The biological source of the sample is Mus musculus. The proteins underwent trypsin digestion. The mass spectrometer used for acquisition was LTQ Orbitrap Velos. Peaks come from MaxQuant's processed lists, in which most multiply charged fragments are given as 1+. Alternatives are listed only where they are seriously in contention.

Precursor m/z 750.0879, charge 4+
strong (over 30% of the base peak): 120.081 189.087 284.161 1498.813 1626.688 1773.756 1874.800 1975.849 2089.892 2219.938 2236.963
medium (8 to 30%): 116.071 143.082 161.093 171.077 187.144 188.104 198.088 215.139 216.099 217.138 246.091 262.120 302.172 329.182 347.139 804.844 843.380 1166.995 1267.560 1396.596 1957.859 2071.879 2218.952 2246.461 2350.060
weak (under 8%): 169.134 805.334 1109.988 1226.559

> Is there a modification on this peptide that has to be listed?
Yes, it carries propionamide on C23.

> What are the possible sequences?
1. STLMNTLFNTTFETEEASHHEEC(pam)VR 0.99

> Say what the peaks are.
[(120.08, "imm F"), (161.09, "a2"), (171.08, "b2-H2O"), (187.14, "int. TL-CO"), (188.10, "int. NT-CO"), (189.09, "b2"), (198.09, "int. NT-H2O"), (215.14, "int. TL"), (216.10, "int. NT"), (246.09, "int. MN"), (262.12, "int. FN"), (284.16, "b3-H2O"), (302.17, "b3"), (329.18, "int. NTL"), (347.14, "int. MNT"), (804.84, "y13-H2O^2+"), (805.33, "y13-NH3^2+"), (843.38, "y6"), (1109.99, "y18-H2O^2+"), (1267.56, "y10"), (1396.60, "y11"), (1626.69, "y13"), (1773.76, "y14"), (1874.80, "y15"), (1975.85, "y16"), (2071.88, "y17-H2O"), (2089.89, "y17"), (2218.95, "y18-H2O"), (2219.94, "y18-NH3"), (2236.96, "y18"), (2350.06, "y19")]

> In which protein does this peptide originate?
Septin-8 (Septin8, Q8CHH9), residues 58 to 82.

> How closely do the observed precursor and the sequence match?
We calculate m/z 750.0893, so the error is -1.8 ppm.